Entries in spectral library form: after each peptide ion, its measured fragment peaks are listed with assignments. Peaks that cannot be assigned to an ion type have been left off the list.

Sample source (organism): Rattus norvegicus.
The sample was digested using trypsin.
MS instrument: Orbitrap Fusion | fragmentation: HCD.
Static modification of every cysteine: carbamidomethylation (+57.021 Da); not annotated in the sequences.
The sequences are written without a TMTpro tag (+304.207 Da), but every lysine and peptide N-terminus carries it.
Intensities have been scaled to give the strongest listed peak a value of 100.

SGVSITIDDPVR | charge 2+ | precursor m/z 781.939
158.092,2% <y(1)-NH3>
169.133,3% <internal PV-CO>
175.119,19% <y(1)>
197.128,3% <internal PV>
215.139,1% <internal IT>
257.161,2% <y(2)-NH3>
305.214,4% <intact tag>
353.229,3% <y(3)-H2O>
354.213,7% <y(3)-NH3>
364.252,2% <a(1)>
371.240,100% <y(3)>
392.246,4% <b(1)>
449.268,4% <b(2)>
469.240,2% <y(4)-NH3>
486.267,18% <y(4)>
520.341,4% <a(3)>
548.336,6% <b(3)>
617.358,2% <b(4)-H2O>
635.368,6% <b(4)>
730.441,1% <b(5)-H2O>
748.452,5% <b(5)>
772.933,1% <parent-H2O++>
815.424,1% <y(7)>
831.490,2% <b(6)-H2O>
849.499,3% <b(6)>
1015.540,1% <y(9)>
1077.610,5% <b(8)>
1171.630,2% <y(11)>
1192.636,9% <b(9)>
Probability correct: 99%

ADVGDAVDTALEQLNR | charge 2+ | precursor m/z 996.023
175.119,36% <y(1)>
305.214,50% <intact tag>
348.257,33% <a(1)>
376.252,48% <b(1)>
491.278,100% <b(2)>
530.305,35% <y(4)>
590.347,29% <b(3)>
647.367,9% <b(4)>
762.394,40% <b(5)>
833.432,22% <b(6)>
944.515,78% <y(8)>
945.518,87% <y(8) M+1>
1047.529,12% <b(8)>
1059.537,9% <y(9)>
1229.647,45% <y(11)>
1401.695,13% <y(13)>
1402.696,17% <y(13) M+1>
Probability correct: 99%

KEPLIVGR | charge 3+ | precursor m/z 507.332
158.092,25% <y(1)-NH3>
175.119,73% <y(1)>
215.114,19% <y(2)-NH3>
232.141,18% <y(2)>
305.215,15% <intact tag>
314.183,11% <y(3)-NH3>
324.228,18% <internal PLI>
331.209,23% <y(3)>
369.262,12% <b(1)++>
423.297,5% <internal PLIV>
433.784,43% <b(2)++>
444.293,13% <y(4)>
482.310,9% <b(3)++>
538.852,64% <b(4)++>
595.395,23% <b(5)++>
637.402,7% <y(6)-NH3>
654.430,100% <y(6)>
783.473,18% <y(7)>
Probability correct: 99%